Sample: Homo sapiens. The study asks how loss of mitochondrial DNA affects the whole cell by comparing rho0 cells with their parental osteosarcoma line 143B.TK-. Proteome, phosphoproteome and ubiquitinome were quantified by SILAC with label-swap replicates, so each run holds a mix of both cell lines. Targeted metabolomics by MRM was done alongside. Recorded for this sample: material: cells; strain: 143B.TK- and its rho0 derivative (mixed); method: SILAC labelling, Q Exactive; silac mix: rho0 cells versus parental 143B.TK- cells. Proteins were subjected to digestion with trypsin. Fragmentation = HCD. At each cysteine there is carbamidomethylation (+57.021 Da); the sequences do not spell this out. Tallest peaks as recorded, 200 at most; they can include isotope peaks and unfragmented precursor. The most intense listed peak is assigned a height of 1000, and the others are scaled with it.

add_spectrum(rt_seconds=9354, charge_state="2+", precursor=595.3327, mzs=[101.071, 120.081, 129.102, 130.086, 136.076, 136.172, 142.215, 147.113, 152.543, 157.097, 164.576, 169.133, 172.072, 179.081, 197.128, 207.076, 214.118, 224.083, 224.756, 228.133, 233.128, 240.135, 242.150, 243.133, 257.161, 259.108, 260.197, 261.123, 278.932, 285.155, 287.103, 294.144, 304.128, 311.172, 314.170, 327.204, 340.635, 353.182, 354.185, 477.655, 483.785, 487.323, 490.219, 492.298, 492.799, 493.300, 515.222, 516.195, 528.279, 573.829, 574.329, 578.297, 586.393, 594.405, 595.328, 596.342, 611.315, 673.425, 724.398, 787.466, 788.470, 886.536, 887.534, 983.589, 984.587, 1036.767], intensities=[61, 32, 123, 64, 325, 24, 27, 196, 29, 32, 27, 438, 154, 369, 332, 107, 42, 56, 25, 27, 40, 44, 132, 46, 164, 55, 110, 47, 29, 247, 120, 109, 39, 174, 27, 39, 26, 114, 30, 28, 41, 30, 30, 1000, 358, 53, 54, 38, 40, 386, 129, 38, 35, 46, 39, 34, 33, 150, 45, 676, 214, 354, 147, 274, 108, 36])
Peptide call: (carb)-YPVNSVNILK [confident]
PTMs: carbamylation on the N-terminus
Molecular formula: C54H88N14O16
Calculated monoisotopic mass: 1188.6503 Da
Explained intensity: 69%
Protein match: T-complex protein 1 subunit alpha (TCP1, P17987)
Protein positions: 190-199
Observed mass: 1188.651 Da
Residues whose order the peaks leave open: N7-I8
Fragment ions: 129.102 is y1-H2O, 130.086 is y1-NH3, 136.076 is imm(Y), 147.113 is y1, 169.133 is PV-CO internal, 179.081 is a1, 197.128 is PV internal, 207.076 is b1, 214.118 is VN internal, 228.133 is NI internal, 260.197 is y2, 304.128 is b2, 311.172 is PVN internal, 327.204 is VNI internal, 483.785 is y9-NH3++, 487.323 is y4, 492.298 is y9++, 492.799 is y9++ M+1, 493.300 is y9++ M+2, 586.393 is y5, 595.328 is p++, 611.315 is PVNSVN internal, 673.425 is y6, 787.466 is y7, 788.470 is y7 M+1, 886.536 is y8, 887.534 is y8 M+1, 983.589 is y9, 984.587 is y9 M+1